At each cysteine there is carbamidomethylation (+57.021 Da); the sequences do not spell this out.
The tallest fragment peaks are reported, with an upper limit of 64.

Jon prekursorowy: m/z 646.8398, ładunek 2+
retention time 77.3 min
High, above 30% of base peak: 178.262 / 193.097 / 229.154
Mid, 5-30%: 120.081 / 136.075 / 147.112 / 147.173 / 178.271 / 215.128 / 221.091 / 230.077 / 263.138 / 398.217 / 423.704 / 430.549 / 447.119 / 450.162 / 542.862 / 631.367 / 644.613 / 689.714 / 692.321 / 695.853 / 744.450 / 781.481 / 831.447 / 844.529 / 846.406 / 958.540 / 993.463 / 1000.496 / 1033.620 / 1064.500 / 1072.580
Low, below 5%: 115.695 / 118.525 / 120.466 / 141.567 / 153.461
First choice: GYNDVIEELLK (99%)
Molecular formula: C58H93N13O20 | Backbone bonds with an ion: 6 of 10 | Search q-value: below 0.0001 | From protein: Ankyrin repeat domain 29 (ANKRD29, A0A096ND97) | Neutral mass: 1291.665 Da | Residues the ladder does not order: G1-Y2, E7-L10
Assigned peaks:
a2 193.097
y6 744.450
y9 1072.580
imm Y 136.075
y8 958.540
y5 631.367
b4 450.162
b2 221.091
y1 147.112

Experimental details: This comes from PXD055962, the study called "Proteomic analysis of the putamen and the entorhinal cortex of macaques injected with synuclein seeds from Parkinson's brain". Sample details: organism: Papio (baboon). The digest was prepared with trypsin. Instrument and fragmentation method: Orbitrap Fusion Lumos, HCD.